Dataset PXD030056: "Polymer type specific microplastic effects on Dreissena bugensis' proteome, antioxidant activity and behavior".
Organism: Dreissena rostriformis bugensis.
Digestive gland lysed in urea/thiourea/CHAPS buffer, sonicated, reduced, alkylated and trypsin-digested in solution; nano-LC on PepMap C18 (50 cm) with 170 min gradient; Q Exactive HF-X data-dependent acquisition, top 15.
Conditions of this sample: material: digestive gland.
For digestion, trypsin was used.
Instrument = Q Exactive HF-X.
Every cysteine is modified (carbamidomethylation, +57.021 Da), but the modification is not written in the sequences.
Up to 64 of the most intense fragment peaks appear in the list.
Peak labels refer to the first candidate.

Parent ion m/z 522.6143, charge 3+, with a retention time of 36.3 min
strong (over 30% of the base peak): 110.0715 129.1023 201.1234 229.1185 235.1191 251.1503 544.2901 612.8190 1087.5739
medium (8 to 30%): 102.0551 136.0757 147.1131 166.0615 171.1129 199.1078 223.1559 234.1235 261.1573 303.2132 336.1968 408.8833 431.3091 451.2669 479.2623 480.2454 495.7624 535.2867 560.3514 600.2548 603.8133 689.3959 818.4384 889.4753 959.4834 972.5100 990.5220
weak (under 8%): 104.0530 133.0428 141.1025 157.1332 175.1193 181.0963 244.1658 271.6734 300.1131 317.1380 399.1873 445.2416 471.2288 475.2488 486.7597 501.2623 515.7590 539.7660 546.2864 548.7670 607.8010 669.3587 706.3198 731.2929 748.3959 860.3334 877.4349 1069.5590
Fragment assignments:
y1 +K 147.1131
y2 +R 303.2132
y3 +K 431.3091
y4 +E 560.3514
y5 +E 689.3959
y6 +E 818.4384
y7 +A 889.4753
y7^2 445.2416
y8 +T 990.5220
y8^2 495.7624
y9 +P 1087.5739
y9^2 544.2901
y10^2 +H 612.8190
y10^3 408.8833
y11^2 +L 669.3587
b2 +DL 229.1185
b4 +LH 479.2623
b7 +PTA 748.3959
b8 +E 877.4349
y1-H2O 129.1023
y4-H2O^2 271.6734
y5-H2O^2 336.1968
y8-H2O 972.5100
y8-H2O^2 486.7597
y9-H2O 1069.5590
y9-H2O^2 535.2867
y10-H2O^2 603.8133
a2 201.1234
a4 451.2669
internal-PT-CO 171.1129
internal-PT-H2O 181.0963
internal-PT 199.1078
internal-LH-CO 223.1559
internal-HP 235.1191
internal-LH 251.1503
internal-PTAE 399.1873
imm E 102.0551
imm H 110.0715
Possible identities:
- DLLHPTAEEEKRK | 0.99
Modifications: none; Calculated monoisotopic mass: 1564.8209 Da; Error: +0.1 ppm; Explained intensity: 80%; Backbone bonds with an ion: 11 of 12; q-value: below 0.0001; Protein match: 40S ribosomal protein S27 (DPMN_033267, A0A9D4M6P5); Residues: 6-18